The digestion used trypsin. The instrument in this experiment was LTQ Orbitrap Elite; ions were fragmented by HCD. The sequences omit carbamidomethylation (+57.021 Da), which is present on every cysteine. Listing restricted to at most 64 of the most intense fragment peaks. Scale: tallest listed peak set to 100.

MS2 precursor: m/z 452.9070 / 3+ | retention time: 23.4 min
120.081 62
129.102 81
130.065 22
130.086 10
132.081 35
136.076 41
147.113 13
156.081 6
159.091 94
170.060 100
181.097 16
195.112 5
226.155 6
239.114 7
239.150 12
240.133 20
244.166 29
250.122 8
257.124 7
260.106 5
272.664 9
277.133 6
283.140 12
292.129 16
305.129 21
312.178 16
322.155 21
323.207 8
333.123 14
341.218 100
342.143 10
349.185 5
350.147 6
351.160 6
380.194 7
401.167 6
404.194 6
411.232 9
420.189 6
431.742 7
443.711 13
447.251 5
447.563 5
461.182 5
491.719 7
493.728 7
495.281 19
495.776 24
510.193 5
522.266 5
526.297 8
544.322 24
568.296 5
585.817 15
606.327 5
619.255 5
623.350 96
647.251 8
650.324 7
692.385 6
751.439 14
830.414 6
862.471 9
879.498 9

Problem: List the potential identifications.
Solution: WYQQKPGQPPK
Confidence: 0.99
Also possible: none

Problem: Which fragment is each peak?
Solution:
* 129.102 = y1-H2O
* 130.086 = y1-NH3
* 136.076 = imm(Y)
* 147.113 = y1
* 159.091 = imm(W)
* 195.112 = PP internal
* 226.155 = y2-H2O
* 244.166 = y2
* 257.124 = QQ internal
* 283.140 = PGQ internal
* 292.129 = YQ internal
* 312.178 = y6^2
* 322.155 = a2
* 323.207 = y3-H2O
* 341.218 = y3
* 350.147 = b2
* 380.194 = PGQP internal
* 411.232 = QKPG internal
* 420.189 = YQQ internal
* 431.742 = y8-NH3^2
* 461.182 = b3-NH3
* 495.776 = y9-NH3^2
* 526.297 = y5
* 585.817 = y10^2
* 606.327 = y6-NH3
* 623.350 = y6
* 751.439 = y7
* 862.471 = y8-NH3
* 879.498 = y8

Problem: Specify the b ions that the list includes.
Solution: b2.